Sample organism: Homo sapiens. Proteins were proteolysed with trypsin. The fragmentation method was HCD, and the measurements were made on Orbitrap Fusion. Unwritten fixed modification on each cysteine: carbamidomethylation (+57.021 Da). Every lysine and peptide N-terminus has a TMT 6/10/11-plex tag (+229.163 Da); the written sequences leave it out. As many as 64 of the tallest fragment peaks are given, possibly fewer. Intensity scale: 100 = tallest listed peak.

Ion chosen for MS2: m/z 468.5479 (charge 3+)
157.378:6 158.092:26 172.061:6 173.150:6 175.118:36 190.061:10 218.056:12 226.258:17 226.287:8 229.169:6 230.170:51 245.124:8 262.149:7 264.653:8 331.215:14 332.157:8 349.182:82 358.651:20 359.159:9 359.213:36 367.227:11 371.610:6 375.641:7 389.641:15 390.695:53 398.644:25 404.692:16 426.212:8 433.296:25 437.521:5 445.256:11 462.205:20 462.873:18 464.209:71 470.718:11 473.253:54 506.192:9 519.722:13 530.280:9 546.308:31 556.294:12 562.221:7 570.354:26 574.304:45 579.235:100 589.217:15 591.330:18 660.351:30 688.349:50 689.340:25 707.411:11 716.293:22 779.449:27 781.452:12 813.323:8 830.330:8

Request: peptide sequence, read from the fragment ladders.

Charge 3+ and m/z 468.5479 put the neutral mass of the precursor at 1402.622 Da.

y ions read from the C-terminal end; the starting point is water plus a proton (19.018):
y1 175.118: +156.100 = R
y2 262.149: +87.031 = S
y3 349.182: +87.033 = S
y4 464.209: +115.027 = D
y5 579.235: +115.026 = D
y6 716.293: +137.058 = H
y7 830.330: +114.037 = N
Final y -> MH+: 573.30 = residues left unassigned

b ions in order from the N-terminus, measured from a proton (1.007):
b1 359.213: +358.206 = E with the terminal +229.16
b2 473.253: +114.040 = N
b3 574.304: +101.051 = T
b4 688.349: +114.045 = N

The matched peptide is ENTNHDDSSR, calculated mass 1402.628 Da.

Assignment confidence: 99%
Peaks accounted for:
y1-NH3	158.092
y1	175.118
tag ion	230.170
y2-NH3	245.124
y2	262.149
a1	331.215
y3-NH3	332.157
y3	349.182
y6^2	358.651
b1	359.213
b5-NH3^2	404.692
a2	445.256
b6-NH3^2	462.205
precursor-NH3^3	462.873
y4	464.209
b6^2	470.718
b2	473.253
b7-NH3^2	519.722
a3	546.308
b3-H2O	556.294
b3	574.304
y5	579.235
a4	660.351
b4	688.349
y6	716.293
y7	830.330